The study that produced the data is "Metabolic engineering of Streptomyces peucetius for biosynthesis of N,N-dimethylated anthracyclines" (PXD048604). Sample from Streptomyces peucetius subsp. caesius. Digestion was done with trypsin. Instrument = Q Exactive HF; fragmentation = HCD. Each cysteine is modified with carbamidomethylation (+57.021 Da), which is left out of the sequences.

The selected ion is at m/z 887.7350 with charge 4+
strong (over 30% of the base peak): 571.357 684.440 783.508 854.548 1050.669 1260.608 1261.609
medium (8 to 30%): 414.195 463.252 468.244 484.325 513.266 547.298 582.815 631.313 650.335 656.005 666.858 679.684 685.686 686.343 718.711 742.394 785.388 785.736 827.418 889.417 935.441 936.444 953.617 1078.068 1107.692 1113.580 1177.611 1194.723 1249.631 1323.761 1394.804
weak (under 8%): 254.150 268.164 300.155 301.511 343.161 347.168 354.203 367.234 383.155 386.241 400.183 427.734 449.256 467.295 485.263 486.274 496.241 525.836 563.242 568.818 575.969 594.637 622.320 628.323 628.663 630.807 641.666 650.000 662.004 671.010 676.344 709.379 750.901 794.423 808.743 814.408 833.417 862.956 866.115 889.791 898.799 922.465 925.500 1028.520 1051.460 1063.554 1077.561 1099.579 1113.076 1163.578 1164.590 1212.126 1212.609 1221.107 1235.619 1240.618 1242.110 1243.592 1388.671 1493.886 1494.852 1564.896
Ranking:
* RRPASAGSAAPAAPAPASHGTTAVAESGPVAVISPLVR	secure, 99%
Mods: none; Error: +2.5 ppm; Backbone bonds with an ion: 23 of 37; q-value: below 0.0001; Observed mass: 3546.911 Da; Order not fixed by the main ion series: R1-A9, P11-A12, P14-A15, P16-A17, P35-R38
Marked peaks: 484.33 (y4); 571.36 (y5); 684.44 (y6); 783.51 (y7); 854.55 (y8); 953.62 (y9); 1050.67 (y10); 525.84 (y10²⁺); 1107.69 (y11); 1194.72 (y12); 1323.76 (y13); 1394.80 (y14); 1493.89 (y15); 1564.90 (y16); 427.73 (b9²⁺); 925.50 (b10); 463.25 (b10²⁺); 547.30 (b12²⁺); 582.82 (b13²⁺); 666.86 (b15²⁺); 750.90 (b17²⁺); 794.42 (b18²⁺); 862.96 (b19²⁺); 594.64 (b20³⁺); 628.32 (b21³⁺); 662.00 (b22³⁺); 685.69 (b23³⁺); 1077.56 (b24²⁺); 718.71 (b24³⁺); 1113.08 (b25²⁺); 742.39 (b25³⁺); 1177.61 (b26²⁺); 1221.11 (b27²⁺); 814.41 (b27³⁺); 1249.63 (b28²⁺); 833.42 (b28³⁺); 898.80 (b30³⁺); 922.47 (b31³⁺); 467.30 (y4-NH3); 1212.13 (b27-H2O²⁺); 1212.61 (b27-NH3²⁺); 1240.62 (b28-H2O²⁺); 254.15 (int GPV); 268.16 (int PVA); 367.23 (int PVAV); 628.66 (b21³⁺ isotope); 1078.07 (b24²⁺ isotope); 1113.58 (b25²⁺ isotope)
Further peaks fit a co-eluting peptide: ADLNVPLDGTTITDDGR (2+, m/z 886.94): 300.16 (b3); 347.17 (y3); 513.27 (b5); 563.24 (y5); 935.44 (y9); 1260.61 (y12)